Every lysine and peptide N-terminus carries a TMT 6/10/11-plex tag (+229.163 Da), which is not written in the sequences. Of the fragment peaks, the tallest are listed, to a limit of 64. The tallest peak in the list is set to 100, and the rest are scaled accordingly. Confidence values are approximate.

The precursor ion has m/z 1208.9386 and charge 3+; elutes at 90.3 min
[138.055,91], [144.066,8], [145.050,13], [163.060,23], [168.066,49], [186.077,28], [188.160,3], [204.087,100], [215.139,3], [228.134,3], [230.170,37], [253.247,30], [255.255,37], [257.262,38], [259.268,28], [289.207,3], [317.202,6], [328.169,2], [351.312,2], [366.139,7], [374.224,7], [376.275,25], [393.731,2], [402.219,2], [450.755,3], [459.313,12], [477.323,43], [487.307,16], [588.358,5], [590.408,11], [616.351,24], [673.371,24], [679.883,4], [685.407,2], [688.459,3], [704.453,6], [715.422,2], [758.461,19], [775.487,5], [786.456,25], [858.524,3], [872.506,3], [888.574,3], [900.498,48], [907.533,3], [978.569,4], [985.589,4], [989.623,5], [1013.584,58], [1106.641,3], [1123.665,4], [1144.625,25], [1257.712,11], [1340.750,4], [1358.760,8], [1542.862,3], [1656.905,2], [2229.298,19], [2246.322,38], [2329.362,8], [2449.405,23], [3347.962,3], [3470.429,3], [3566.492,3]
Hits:
1. SGLEGLNLMLTLAN[Glycan:HexNAc2Hex6]ITK [90%]
Elemental formula: C146[13C]8H264N24[15N]2O69S; Calculated mass: 3623.7878 Da; Error: +1.7 ppm; Intensity explained: 76%; Bonds covered: 16 of 16; Source protein: p54 protein (p54, O49927); Protein positions: 317-333; Measured neutral mass: 3623.794 Da; Stretches of unproven order: none
Peak identities:
[138.055,91] HexNAc fragment, [144.066,8] HexNAc fragment, [145.050,13] ?, [163.060,23] ?, [168.066,49] HexNAc-2H2O, [186.077,28] HexNAc-H2O, [188.160,3] ?, [204.087,100] HexNAc, [215.139,3] int. LT, [228.134,3] int. LN, [230.170,37] tag ion, [253.247,30] ?, [255.255,37] ?, [257.262,38] ?, [259.268,28] ?, [289.207,3] a1, [317.202,6] b1, [328.169,2] ?, [351.312,2] ?, [366.139,7] HexHexNAc, [374.224,7] b2, [376.275,25] y1, [393.731,2] ?, [402.219,2] ?, [450.755,3] ?, [459.313,12] a3, [477.323,43] y2, [487.307,16] b3, [588.358,5] a4, [590.408,11] y3, [616.351,24] b4, [673.371,24] b5, [679.883,4] ?, [685.407,2] ?, [688.459,3] ?, [704.453,6] y4, [715.422,2] ?, [758.461,19] y5-NH3, [775.487,5] y5, [786.456,25] b6, [858.524,3] ?, [872.506,3] a7, [888.574,3] y6, [900.498,48] b7, [907.533,3] ?, [978.569,4] ?, [985.589,4] a8, [989.623,5] y7, [1013.584,58] b8, [1106.641,3] ?, [1123.665,4] Y0²⁺, [1144.625,25] b9, [1257.712,11] b10, [1340.750,4] b11-H2O, [1358.760,8] b11, [1542.862,3] ?, [1656.905,2] ?, [2229.298,19] ?, [2246.322,38] Y0, [2329.362,8] ?, [2449.405,23] Y1, [3347.962,3] ?, [3470.429,3] ?, [3566.492,3] ?

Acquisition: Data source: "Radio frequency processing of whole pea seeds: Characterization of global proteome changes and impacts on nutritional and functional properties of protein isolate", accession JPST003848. Sample origin: Lathyrus oleraceus subsp. oleraceus. Recorded for this sample: material: seed protein isolate. The protease here was trypsin. What were the spectra measured on? Q Exactive.